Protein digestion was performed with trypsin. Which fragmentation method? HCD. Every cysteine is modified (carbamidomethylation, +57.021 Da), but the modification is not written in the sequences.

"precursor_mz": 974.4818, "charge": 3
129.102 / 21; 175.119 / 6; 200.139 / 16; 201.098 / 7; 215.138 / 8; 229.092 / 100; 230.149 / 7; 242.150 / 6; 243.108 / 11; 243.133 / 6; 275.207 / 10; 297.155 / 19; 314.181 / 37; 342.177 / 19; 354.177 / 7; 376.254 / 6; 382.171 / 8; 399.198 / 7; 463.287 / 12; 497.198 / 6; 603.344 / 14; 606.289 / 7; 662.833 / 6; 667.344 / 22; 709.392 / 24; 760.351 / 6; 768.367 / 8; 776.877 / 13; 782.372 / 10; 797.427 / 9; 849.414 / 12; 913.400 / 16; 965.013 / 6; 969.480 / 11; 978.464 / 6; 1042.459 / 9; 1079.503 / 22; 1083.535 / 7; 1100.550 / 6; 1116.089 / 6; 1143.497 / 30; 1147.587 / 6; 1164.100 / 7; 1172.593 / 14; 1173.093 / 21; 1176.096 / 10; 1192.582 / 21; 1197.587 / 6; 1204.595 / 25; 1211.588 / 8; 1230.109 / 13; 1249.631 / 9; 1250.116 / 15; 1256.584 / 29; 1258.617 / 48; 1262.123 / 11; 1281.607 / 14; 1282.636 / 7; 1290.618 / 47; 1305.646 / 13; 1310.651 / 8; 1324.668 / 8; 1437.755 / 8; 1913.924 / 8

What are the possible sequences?
#1 GGNIGDGGGAADRVINQILTEMDGM(ox)STKK [0.99]

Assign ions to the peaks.
y1-H2O	129.102
a3	201.098
int(LT)	215.138
b3	229.092
int(TK)	230.149
int(QI)	242.150
int(NQ)	243.108
y2	275.207
y5-NH3^2	297.155
a4	314.181
b4	342.177
y3	376.254
b5-NH3	382.171
b5	399.198
y4	463.287
b6-NH3	497.198
y6-CH4SO	603.344
y6	667.344
b17-NH3^2	768.367
b17^2	776.877
y7	782.372
y8-CH4SO	849.414
y8	913.400
y9	1042.459
y10-CH4SO	1079.503
y19^2	1083.535
y10	1143.497
y21^2	1147.587
y23-CH4SO^2	1172.593
y23-CH4SO^2+i	1173.093
y22^2	1176.096
y11-CH4SO	1192.582
y23^2	1204.595
y24-CH4SO^2	1230.109
y11	1256.584
y25-CH4SO^2	1258.617
y24^2	1262.123
y25-H2O^2	1281.607
y25^2	1290.618
b15	1310.651

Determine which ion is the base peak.
Ion: b3. m/z: 229.092. Corresponds to the first 3 residues (GGN), charge 1+.

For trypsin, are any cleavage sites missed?
Missed cleavage count: 2; located after R13 and K28.

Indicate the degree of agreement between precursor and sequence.
The computed m/z is 974.4746; the error is therefore +7.4 ppm.